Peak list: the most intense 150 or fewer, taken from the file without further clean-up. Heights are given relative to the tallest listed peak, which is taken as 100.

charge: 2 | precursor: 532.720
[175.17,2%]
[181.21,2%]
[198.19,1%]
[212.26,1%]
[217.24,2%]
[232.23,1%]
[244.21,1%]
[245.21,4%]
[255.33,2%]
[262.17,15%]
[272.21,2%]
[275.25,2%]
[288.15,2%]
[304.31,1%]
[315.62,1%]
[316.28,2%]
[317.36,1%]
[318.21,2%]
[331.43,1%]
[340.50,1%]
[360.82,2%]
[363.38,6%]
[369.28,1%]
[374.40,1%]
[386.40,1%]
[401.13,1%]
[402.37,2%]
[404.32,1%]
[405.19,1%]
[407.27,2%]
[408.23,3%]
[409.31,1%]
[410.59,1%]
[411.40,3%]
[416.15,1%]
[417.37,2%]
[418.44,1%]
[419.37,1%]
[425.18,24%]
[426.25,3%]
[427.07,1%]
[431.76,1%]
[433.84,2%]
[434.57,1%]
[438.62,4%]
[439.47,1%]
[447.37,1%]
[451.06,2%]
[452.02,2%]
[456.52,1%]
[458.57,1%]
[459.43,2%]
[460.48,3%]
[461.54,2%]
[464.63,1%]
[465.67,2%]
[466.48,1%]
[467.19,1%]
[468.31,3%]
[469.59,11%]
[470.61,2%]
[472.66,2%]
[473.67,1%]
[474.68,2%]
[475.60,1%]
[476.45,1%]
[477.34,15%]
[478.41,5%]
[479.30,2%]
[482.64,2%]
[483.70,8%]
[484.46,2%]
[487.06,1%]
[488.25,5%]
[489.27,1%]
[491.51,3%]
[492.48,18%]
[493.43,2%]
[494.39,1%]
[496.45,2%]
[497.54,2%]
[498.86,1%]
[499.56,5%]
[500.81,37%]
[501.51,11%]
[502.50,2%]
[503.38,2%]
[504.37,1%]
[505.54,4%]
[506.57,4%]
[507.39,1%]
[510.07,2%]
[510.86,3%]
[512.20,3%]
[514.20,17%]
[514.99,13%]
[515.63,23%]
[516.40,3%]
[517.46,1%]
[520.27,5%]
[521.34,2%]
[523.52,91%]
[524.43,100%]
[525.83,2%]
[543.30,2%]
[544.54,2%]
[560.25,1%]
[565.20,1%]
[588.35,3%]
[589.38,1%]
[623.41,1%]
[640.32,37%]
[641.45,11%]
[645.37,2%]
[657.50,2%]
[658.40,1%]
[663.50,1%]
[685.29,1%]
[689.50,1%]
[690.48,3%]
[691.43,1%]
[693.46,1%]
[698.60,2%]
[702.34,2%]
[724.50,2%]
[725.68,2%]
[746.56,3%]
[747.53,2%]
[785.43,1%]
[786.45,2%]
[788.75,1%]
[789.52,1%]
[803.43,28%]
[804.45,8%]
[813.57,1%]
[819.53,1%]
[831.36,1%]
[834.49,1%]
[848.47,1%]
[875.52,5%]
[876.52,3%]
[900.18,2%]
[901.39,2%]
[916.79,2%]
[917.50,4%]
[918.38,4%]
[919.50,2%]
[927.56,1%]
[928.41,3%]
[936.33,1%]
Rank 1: M[Oxidation]NYYNTDK (confident)
PTMs: oxidation on M1 | Chemical formula: C45H65N11O17S | Calculated mass: 1063.4281 Da | Share of listed intensity explained: 36% | Bonds covered: 6 of 7 | Stretches of unproven order: T6-D7
Fragment assignments:
| m/z | ion |
|---|---|
| 262.17 | b2 or y2 |
| 363.38 | y3 |
| 408.23 | b3-NH3 |
| 425.18 | b3 |
| 426.25 | b3 M+1 |
| 477.34 | y4 |
| 478.41 | y4 M+1 |
| 523.52 | prec-H2O²⁺ |
| 588.35 | b4 |
| 589.38 | b4 M+1 |
| 640.32 | y5 |
| 641.45 | y5 M+1 |
| 702.34 | b5 |
| 803.43 | y6 |
| 804.45 | y6 M+1 |
| 917.50 | y7 |
| 918.38 | b7 |
| 919.50 | b7 M+1 |

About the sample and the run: The sample comes from Magallana gigas. Recorded for this sample: material: gill mitochondria. Proteolytic enzyme: trypsin. MS/MS fragmentation: CID. The fragment scans are low resolution (about ±0.5 m/z).